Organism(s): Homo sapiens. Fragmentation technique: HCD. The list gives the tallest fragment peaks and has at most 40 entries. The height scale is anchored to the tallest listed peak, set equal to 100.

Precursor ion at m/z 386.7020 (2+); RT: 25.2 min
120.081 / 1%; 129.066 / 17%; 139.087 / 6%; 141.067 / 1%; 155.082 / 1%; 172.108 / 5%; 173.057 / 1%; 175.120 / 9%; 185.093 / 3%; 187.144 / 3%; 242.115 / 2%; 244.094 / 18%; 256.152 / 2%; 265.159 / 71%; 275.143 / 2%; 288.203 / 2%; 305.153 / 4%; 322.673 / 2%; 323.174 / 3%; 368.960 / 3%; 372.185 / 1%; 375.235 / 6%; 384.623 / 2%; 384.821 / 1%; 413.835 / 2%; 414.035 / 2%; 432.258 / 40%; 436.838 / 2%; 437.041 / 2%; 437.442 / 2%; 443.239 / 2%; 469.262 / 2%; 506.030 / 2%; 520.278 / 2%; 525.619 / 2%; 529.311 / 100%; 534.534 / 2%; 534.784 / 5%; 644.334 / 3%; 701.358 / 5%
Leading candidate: AGDPGSIR
Estimated confidence: 99%
Modified residues: none | Formula: C31H53N11O12 | Theoretical neutral mass: 771.3875 Da | Error: +2.5 ppm | Protein match: TIR domain-containing adapter molecule 1 (TICAM1, Q8IUC6) | Position in protein: 149-156 | Stretches of unproven order: none
Annotation:
120.081 / 1% "unknown"; 129.066 / 17% "b2"; 139.087 / 6% "unknown"; 141.067 / 1% "unknown"; 155.082 / 1% "internal PG"; 172.108 / 5% "unknown"; 173.057 / 1% "internal GD"; 175.120 / 9% "y1"; 185.093 / 3% "unknown"; 187.144 / 3% "unknown"; 242.115 / 2% "internal PGS"; 244.094 / 18% "b3"; 256.152 / 2% "y5-H2O 2+"; 265.159 / 71% "y5 2+"; 275.143 / 2% "unknown"; 288.203 / 2% "y2"; 305.153 / 4% "unknown"; 322.673 / 2% "y6 2+"; 323.174 / 3% "unknown"; 368.960 / 3% "unknown"; 372.185 / 1% "unknown"; 375.235 / 6% "y3"; 384.623 / 2% "unknown"; 384.821 / 1% "unknown"; 413.835 / 2% "unknown"; 414.035 / 2% "unknown"; 432.258 / 40% "y4"; 436.838 / 2% "unknown"; 437.041 / 2% "unknown"; 437.442 / 2% "unknown"; 443.239 / 2% "unknown"; 469.262 / 2% "unknown"; 506.030 / 2% "unknown"; 520.278 / 2% "unknown"; 525.619 / 2% "unknown"; 529.311 / 100% "y5"; 534.534 / 2% "unknown"; 534.784 / 5% "unknown"; 644.334 / 3% "y6"; 701.358 / 5% "y7"